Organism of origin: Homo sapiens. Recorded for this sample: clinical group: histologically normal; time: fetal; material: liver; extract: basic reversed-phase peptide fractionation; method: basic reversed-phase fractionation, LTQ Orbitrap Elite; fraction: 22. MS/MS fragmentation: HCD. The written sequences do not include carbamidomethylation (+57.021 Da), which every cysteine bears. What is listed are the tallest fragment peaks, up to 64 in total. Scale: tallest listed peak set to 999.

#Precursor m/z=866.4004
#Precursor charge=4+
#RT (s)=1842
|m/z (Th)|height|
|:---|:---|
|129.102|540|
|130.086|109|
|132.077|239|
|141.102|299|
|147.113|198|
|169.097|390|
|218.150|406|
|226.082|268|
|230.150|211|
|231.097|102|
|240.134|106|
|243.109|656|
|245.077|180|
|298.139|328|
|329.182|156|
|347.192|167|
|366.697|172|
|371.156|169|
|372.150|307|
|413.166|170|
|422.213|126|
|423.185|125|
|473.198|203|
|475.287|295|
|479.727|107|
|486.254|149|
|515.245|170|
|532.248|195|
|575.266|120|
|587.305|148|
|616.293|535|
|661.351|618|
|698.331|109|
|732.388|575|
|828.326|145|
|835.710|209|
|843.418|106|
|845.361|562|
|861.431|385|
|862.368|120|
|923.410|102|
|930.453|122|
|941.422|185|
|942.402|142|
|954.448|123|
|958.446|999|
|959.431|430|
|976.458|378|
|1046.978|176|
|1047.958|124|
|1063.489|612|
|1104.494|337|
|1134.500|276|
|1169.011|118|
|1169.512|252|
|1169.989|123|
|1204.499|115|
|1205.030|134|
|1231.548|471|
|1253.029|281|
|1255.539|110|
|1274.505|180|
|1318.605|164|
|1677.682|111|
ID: NQETKEDLPAEN[+0.9840]GETKTEESPASDEAGEKEAK
Match probability: 65%
Competing matches: NQETKEDLPAENGETKTEESPASDEAGEKEAK with an M+1 precursor 25%
From protein: Non-histone chromosomal protein HMG-14 (HMGN1, P05114)
Protein's organism: Homo sapiens
Marked peaks (first sequence):
- y(1)-H2O, 129.102
- y(1)-NH3, 130.086
- internal PA-CO, 141.102
- y(1), 147.113
- internal PA, 169.097
- y(2), 218.150
- b(2)-NH3, 226.082
- internal TK, 230.150
- internal ET, 231.097
- b(2), 243.109
- internal ED, 245.077
- internal PAE, 298.139
- y(3)-H2O, 329.182
- y(3), 347.192
- y(7) 2+, 366.697
- internal PASD, 371.156
- b(3), 372.150
- internal PAEN[+0.9840], 413.166
- y(8)-H2O 2+, 422.213
- b(7) 2+, 423.185
- b(4), 473.198
- y(4), 475.287
- b(8) 2+, 479.727
- internal KEDL, 486.254
- y(10) 2+, 532.248
- y(5)-NH3, 587.305
- y(12) 2+, 616.293
- y(6), 661.351
- y(7), 732.388
- y(24) 3+, 835.710
- y(8)-H2O, 843.418
- b(7), 845.361
- y(8), 861.431
- a(8), 930.453
- b(8)-NH3, 941.422
- b(8), 958.446
- y(9)-NH3, 959.431
- y(9), 976.458
- y(20) 2+, 1046.978
- y(10), 1063.489
- y(21) 2+, 1104.494
- y(22) 2+, 1169.011
- y(22) 2+ isotope, 1169.512
- y(13), 1318.605